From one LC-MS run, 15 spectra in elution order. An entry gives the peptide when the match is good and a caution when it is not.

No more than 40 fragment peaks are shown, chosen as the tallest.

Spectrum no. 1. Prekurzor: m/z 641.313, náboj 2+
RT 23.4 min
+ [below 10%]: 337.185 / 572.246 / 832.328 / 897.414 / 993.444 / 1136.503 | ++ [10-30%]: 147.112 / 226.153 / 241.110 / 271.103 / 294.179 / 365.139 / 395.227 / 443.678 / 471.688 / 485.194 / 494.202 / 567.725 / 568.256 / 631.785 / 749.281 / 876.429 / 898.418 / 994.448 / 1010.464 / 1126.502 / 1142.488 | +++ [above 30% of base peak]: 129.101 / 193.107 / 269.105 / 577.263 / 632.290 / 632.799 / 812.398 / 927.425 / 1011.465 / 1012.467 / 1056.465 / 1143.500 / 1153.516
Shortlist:
1. KPEDWD[-18.0106]ERPK	0.70
2. KPEDWDE[-18.0106]RPK	0.05
The doubt is over which residue is modified.
Precursor neutral mass: 1280.611 Da
Ion assignments for the first candidate: 147.112 is y1, 812.398 is y6, 927.425 is y7, 1056.465 is y8, 1153.516 is y9, 577.263 is y9(2+), 226.153 is b2, 568.256 is b9(2+), 129.101 is y1-18, 337.185 is b3-18, 632.799 is p-17(2+)

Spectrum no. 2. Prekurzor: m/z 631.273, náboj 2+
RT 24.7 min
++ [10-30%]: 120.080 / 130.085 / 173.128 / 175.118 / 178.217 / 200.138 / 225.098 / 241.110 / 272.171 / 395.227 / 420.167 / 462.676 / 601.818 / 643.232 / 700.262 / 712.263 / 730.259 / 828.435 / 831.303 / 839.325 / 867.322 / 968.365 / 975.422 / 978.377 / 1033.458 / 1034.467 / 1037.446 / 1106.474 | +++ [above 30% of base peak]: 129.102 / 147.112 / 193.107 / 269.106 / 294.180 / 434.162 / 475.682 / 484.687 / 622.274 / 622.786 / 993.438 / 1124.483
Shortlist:
1. HMN[-17.0265]GYGSHTFK	0.70
Precursor neutral mass: 1260.531 Da
Ion assignments: 147.112 is y1, 294.180 is y2, 395.227 is y3, 993.438 is y9, 1124.483 is y10, 269.106 is b2, 643.232 is b6, 730.259 is b7, 867.322 is b8, 434.162 is b8(2+), 968.365 is b9, 484.687 is b9(2+), 129.102 is y1-18, 130.085 is y1-17, 975.422 is y9-18, 1106.474 is y10-18, 475.682 is b9-18(2+), 241.110 is a2, 839.325 is a8, 622.274 is p-18(2+), 225.098 is internal-SH, 120.080 is imm(F)

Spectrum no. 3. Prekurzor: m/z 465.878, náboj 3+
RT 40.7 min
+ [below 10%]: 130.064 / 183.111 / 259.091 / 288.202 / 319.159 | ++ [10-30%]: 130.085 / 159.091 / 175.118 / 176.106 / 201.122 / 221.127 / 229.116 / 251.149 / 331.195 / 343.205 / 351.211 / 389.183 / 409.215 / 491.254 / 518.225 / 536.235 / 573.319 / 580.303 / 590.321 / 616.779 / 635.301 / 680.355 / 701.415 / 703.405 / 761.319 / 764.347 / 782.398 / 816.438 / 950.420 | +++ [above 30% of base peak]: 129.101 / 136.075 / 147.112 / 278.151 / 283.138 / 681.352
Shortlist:
1. YD[-18.0106]GKWEVEEMK	0.85
Bond coverage: 7 of 10 | Precursor neutral mass: 1394.612 Da
Ion assignments: 147.112 is y1, 278.151 is y2, 536.235 is y4, 635.301 is y5, 764.347 is y6, 950.420 is y7, 616.779 is y10(2+), 761.319 is b6, 129.101 is y1-18, 130.085 is y1-17, 389.183 is y3-18, 518.225 is y4-18, 201.122 is internal-EV-28, 229.116 is internal-EV, 259.091 is internal-EE, 283.138 is internal-D[-18.0106]GK, 136.075 is imm(Y), 159.091 is imm(W)

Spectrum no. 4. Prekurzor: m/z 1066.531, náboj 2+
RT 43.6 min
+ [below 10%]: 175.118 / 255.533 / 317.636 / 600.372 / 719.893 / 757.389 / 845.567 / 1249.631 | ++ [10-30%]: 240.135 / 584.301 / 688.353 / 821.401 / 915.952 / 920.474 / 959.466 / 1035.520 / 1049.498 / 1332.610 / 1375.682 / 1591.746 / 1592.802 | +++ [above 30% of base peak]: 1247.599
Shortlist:
1. LTSPAASEKPDLAGYEAQGAR	0.90
Bond coverage: 6 of 20 | Precursor neutral mass: 2131.047 Da
Ion assignments: 175.118 is y1, 1035.520 is y10, 1247.599 is y12, 1375.682 is y13, 688.353 is y13(2+), 915.952 is y18(2+), 959.466 is y19(2+), 240.135 is internal-PAA, 584.301 is internal-PAASEK

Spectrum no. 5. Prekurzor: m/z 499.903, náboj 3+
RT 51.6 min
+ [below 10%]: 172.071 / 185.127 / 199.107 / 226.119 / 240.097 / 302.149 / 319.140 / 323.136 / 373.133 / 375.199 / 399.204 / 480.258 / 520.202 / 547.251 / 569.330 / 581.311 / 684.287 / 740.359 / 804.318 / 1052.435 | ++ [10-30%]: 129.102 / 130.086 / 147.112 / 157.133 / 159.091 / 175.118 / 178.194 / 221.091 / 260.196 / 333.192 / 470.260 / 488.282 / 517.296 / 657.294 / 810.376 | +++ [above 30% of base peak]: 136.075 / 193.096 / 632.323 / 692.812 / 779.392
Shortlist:
1. IAD[-18.0106]DKYNDTFWK	0.45
2. IADD[-18.0106]KYNDTFWK	0.45
The doubt is over which residue is modified.
Precursor neutral mass: 1496.687 Da
Ion assignments for the first candidate: 147.112 is y1, 333.192 is y2, 480.258 is y3, 581.311 is y4, 810.376 is y6, 657.294 is y10(2+), 692.812 is y11(2+), 185.127 is b2, 129.102 is y1-18, 130.086 is y1-17, 684.287 is y11-17(2+), 157.133 is a2, 136.075 is imm(Y), 159.091 is imm(W)

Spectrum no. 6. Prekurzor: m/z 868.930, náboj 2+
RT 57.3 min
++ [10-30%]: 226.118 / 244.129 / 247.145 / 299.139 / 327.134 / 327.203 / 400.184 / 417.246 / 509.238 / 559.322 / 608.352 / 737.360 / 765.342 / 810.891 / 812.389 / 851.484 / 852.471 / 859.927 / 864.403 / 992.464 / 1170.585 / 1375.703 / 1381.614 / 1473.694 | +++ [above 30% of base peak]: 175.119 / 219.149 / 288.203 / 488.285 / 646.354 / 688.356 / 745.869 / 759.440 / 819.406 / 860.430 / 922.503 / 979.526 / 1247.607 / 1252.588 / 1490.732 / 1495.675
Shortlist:
1. VFDKD[-18.0106]GNGYISAAELR	0.85
Bond coverage: 13 of 15 | Precursor neutral mass: 1735.845 Da
Ion assignments: 175.119 is y1, 288.203 is y2, 417.246 is y3, 488.285 is y4, 559.322 is y5, 646.354 is y6, 759.440 is y7, 922.503 is y8, 979.526 is y9, 1247.607 is y12, 1375.703 is y13, 688.356 is y13(2+), 1490.732 is y14, 745.869 is y14(2+), 819.406 is y15(2+), 247.145 is b2, 1473.694 is y14-17, 737.360 is y14-17(2+), 810.891 is y15-17(2+), 219.149 is a2, 859.927 is p-18(2+), 860.430 is p-17(2+), 226.118 is internal-KD[-18.0106], 244.129 is internal-DK

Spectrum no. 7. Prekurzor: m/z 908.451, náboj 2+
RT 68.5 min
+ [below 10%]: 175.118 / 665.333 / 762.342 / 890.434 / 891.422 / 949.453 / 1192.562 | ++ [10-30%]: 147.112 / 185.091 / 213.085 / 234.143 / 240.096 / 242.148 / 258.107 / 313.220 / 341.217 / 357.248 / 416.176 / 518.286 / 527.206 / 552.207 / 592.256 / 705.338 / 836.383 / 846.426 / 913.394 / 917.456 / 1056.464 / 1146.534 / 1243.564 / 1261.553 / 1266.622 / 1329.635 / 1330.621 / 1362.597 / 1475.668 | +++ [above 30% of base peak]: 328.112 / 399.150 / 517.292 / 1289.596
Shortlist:
1. AIGVLTS[+27.9949]GGDAQGMNAAVR	0.40
Precursor neutral mass: 1814.887 Da
Ion assignments: 175.118 is y1, 846.426 is y8, 917.456 is y9, 1146.534 is y12, 1261.553 is y13, 1362.597 is y14, 242.148 is b3, 341.217 is b4, 313.220 is a4

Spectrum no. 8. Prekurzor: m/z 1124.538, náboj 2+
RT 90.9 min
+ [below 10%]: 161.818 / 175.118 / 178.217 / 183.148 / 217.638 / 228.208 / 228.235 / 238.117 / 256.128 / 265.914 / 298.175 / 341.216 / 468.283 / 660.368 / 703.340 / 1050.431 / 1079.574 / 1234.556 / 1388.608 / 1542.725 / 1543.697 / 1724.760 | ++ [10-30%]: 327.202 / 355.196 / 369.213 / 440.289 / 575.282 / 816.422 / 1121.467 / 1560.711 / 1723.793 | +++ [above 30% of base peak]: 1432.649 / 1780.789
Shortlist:
1. IPSAVGYQPTLATD[-18.0106]MGTMQER	0.45
2. IPSAVGYQPTLAT[-18.0106]DMGTMQER	0.20
3. IPSAVGYQPTLATDMGT[-18.0106]MQER	0.20
The doubt is over which residue is modified.
Precursor neutral mass: 2247.061 Da
Ion assignments for the first candidate: 175.118 is y1, 1050.431 is y9, 1121.467 is y10, 1234.556 is y11, 1432.649 is y13, 1560.711 is y14, 1780.789 is y16, 298.175 is b3, 369.213 is b4, 468.283 is b5, 816.422 is b8, 1543.697 is y14-17, 183.148 is a2, 341.216 is a4, 440.289 is a5, 238.117 is internal-PSA-18, 256.128 is internal-PSA, 355.196 is internal-PSAV, 575.282 is internal-PSAVGY

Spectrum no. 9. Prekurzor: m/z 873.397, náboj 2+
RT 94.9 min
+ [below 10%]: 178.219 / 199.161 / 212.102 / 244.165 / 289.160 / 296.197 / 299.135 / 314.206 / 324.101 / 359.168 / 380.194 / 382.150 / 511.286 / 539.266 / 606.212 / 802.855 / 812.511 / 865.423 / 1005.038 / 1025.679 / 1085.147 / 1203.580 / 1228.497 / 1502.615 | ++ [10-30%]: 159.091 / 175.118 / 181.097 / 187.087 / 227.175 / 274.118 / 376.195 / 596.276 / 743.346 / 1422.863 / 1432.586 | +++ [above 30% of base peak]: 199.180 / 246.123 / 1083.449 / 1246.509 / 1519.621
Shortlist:
1. LISWYD[-18.0106]NEFGYSNR	0.80
2. LISWYDNE[-18.0106]FGYSNR	0.05
The doubt is over which residue is modified.
Precursor neutral mass: 1744.779 Da
Ion assignments for the first candidate: 175.118 is y1, 289.160 is y2, 376.195 is y3, 596.276 is y5, 743.346 is y6, 1083.449 is y9, 1246.509 is y10, 1432.586 is y11, 1519.621 is y12, 227.175 is b2, 314.206 is b3, 359.168 is y3-17, 1228.497 is y10-18, 296.197 is b3-18, 199.180 is a2, 246.123 is internal-SW-28, 274.118 is internal-SW, 159.091 is imm(W)

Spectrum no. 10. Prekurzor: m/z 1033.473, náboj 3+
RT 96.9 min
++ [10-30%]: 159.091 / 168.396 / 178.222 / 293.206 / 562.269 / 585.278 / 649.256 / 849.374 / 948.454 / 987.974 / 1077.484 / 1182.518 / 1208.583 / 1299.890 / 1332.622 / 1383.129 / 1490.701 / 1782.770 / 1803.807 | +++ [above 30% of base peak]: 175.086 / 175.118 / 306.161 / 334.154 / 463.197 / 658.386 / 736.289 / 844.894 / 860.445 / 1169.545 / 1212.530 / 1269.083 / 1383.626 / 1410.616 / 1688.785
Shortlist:
1. FWEVISD[-18.0106]EHGIDPTGTYHGDSDLQLER	0.65
2. FWEVIS[-18.0106]DEHGIDPTGTYHGDSDLQLER	0.15
3. FWEVISDE[-18.0106]HGIDPTGTYHGDSDLQLER	0.05
The doubt is over which residue is modified.
Precursor neutral mass: 3097.397 Da
Ion assignments for the first candidate: 175.118 is y1, 658.386 is y5, 860.445 is y7, 1169.545 is y10, 585.278 is y10(2+), 1332.622 is y11, 1688.785 is y15, 844.894 is y15(2+), 1803.807 is y16, 1212.530 is y22(2+), 1269.083 is y23(2+), 1383.129 is y25(2+), 334.154 is b2, 463.197 is b3, 562.269 is b4, 1182.518 is b10, 1410.616 is b12, 306.161 is a2, 159.091 is imm(W), 1383.626 is y25(2+) M+1

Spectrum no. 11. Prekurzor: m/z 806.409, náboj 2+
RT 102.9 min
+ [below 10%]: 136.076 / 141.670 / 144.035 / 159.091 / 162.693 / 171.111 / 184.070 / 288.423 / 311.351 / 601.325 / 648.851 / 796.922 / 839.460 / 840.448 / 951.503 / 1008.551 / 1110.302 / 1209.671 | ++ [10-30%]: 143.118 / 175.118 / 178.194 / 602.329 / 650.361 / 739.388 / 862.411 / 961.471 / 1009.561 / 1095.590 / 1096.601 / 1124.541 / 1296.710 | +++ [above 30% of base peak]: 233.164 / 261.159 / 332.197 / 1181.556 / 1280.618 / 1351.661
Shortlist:
1. FIAVGYVD[-18.0106]DTQFVR	0.45
2. FIAVGYVDD[-18.0106]TQFVR	0.45
The doubt is over which residue is modified.
Precursor neutral mass: 1610.803 Da
Ion assignments for the first candidate: 175.118 is y1, 650.361 is y5, 862.411 is y7, 961.471 is y8, 1124.541 is y9, 1181.556 is y10, 1280.618 is y11, 1351.661 is y12, 261.159 is b2, 332.197 is b3, 233.164 is a2, 143.118 is internal-AV-28, 171.111 is internal-AV, 136.076 is imm(Y)

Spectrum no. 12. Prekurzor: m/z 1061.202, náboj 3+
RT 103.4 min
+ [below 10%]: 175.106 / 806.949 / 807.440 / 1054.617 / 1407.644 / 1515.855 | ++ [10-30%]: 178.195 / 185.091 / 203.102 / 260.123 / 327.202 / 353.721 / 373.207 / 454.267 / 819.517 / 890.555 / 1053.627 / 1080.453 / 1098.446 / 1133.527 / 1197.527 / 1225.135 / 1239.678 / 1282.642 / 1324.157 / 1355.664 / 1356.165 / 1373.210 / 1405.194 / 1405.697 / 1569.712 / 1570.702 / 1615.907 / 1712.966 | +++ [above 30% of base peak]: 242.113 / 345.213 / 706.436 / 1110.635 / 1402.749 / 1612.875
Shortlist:
1. TTGIVM[+15.9949]D[-18.0106]SGDGVTHTVPIYEGYALPHAILR	0.15
2. TTGIVM[+15.9949]DSGD[-18.0106]GVTHTVPIYEGYALPHAILR	0.15
The doubt is over which residue is modified.
Precursor neutral mass: 3180.584 Da
Ion assignments for the first candidate: 706.436 is y6, 353.721 is y6(2+), 819.517 is y7, 890.555 is y8, 1053.627 is y9, 1110.635 is y10, 1239.678 is y11, 1402.749 is y12, 1515.855 is y13, 1612.875 is y14, 806.949 is y14(2+), 1405.194 is y26(2+), 203.102 is b2, 260.123 is b3, 373.207 is b4, 1569.712 is b16, 1355.664 is b26(2+), 345.213 is y6-17(2+), 1225.135 is y23-17(2+), 185.091 is b2-18, 242.113 is b3-18, 454.267 is b5-18, 175.106 is a2, 1356.165 is b26(2+) M+1, 1405.697 is y26(2+) M+1, 1570.702 is b16 M+1

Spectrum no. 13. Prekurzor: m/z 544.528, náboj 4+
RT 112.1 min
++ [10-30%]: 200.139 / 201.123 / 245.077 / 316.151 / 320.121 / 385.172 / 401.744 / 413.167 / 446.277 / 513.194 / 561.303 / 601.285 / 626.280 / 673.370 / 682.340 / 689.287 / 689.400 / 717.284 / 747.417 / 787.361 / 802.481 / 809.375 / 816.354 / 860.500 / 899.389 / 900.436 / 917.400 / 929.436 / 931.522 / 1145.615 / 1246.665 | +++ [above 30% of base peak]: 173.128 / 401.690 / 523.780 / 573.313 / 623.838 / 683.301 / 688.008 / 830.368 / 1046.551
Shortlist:
1. ID[-18.0106]GDKDGFVTVDELKDWIK	0.30
2. IDGD[-18.0106]KDGFVTVDELKDWIK	0.30
3. IDGDKD[-18.0106]GFVTVDELKDWIK	0.30
The doubt is over which residue is modified.
Precursor neutral mass: 2174.083 Da
Ion assignments for the first candidate: 446.277 is y3, 561.303 is y4, 689.400 is y5, 802.481 is y6, 401.744 is y6(2+), 931.522 is y7, 1046.551 is y8, 523.780 is y8(2+), 1145.615 is y9, 573.313 is y9(2+), 1246.665 is y10, 623.838 is y10(2+), 673.370 is y11(2+), 688.008 is y18(3+), 626.280 is b6, 683.301 is b7, 830.368 is b8, 929.436 is b9, 173.128 is internal-VT-28, 201.123 is internal-VT, 245.077 is internal-DE, 316.151 is internal-TVD, 320.121 is internal-DGF

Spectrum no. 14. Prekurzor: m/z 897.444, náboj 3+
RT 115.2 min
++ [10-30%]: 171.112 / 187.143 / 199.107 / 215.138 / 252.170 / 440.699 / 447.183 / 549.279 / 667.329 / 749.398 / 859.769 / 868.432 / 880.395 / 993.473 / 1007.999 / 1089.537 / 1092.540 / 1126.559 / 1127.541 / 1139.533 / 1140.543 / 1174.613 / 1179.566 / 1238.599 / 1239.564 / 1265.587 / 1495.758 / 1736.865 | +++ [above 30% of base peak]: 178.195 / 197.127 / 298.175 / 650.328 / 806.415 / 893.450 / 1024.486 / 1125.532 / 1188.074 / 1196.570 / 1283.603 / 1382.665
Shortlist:
1. LTTPTYGD[-18.0106]LNHLVSATMSGVTTC[+57.0215]LR	0.65
2. LTTPT[-18.0106]YGDLNHLVSATMSGVTTC[+57.0215]LR	0.25
The doubt is over which residue is modified.
Precursor neutral mass: 2689.310 Da
Ion assignments for the first candidate: 549.279 is y4, 650.328 is y5, 749.398 is y6, 806.415 is y7, 893.450 is y8, 1024.486 is y9, 1125.532 is y10, 1196.570 is y11, 1283.603 is y12, 1382.665 is y13, 1495.758 is y14, 1188.074 is y22(2+), 1238.599 is y23(2+), 215.138 is b2, 1265.587 is y12-18, 197.127 is b2-18, 298.175 is b3-18, 187.143 is a2, 171.112 is internal-TP-28, 199.107 is internal-TP

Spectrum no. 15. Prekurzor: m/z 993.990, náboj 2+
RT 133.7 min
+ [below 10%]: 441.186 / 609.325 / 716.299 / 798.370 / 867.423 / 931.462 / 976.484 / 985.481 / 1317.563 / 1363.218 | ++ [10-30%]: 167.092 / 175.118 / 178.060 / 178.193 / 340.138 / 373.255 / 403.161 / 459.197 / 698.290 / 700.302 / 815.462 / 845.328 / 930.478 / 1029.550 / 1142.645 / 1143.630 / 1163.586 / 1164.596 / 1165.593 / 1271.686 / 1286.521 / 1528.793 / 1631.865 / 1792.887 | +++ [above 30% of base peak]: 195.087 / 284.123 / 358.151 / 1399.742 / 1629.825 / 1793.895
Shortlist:
1. GHYTEGAELVDS[+27.9949]VLDVVR	0.85
Bond coverage: 11 of 17 | Precursor neutral mass: 1985.965 Da
Ion assignments: 175.118 is y1, 373.255 is y3, 815.462 is y7, 930.478 is y8, 1029.550 is y9, 1142.645 is y10, 1271.686 is y11, 1399.742 is y13, 1528.793 is y14, 1629.825 is y15, 1792.887 is y16, 195.087 is b2, 358.151 is b3, 459.197 is b4, 716.299 is b7, 845.328 is b8, 340.138 is b3-18, 441.186 is b4-18, 698.290 is b7-18, 167.092 is a2, 985.481 is p-17(2+), 1793.895 is y16 M+1

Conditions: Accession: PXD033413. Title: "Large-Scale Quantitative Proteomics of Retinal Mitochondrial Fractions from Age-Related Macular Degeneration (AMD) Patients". This sample is of Homo sapiens origin. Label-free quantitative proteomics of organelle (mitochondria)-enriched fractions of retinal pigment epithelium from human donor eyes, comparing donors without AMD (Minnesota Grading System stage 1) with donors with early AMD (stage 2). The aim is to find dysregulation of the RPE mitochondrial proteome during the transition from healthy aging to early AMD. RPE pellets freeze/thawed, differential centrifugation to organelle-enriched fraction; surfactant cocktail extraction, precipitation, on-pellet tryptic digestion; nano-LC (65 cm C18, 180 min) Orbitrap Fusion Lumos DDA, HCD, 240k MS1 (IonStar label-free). Recorded for this sample: material: retinal pigment epithelium, organelle-enriched fraction; clinical group: no AMD (Minnesota Grading System stage 1). The proteins were cleaved with trypsin. MS instrument: Orbitrap Fusion Lumos.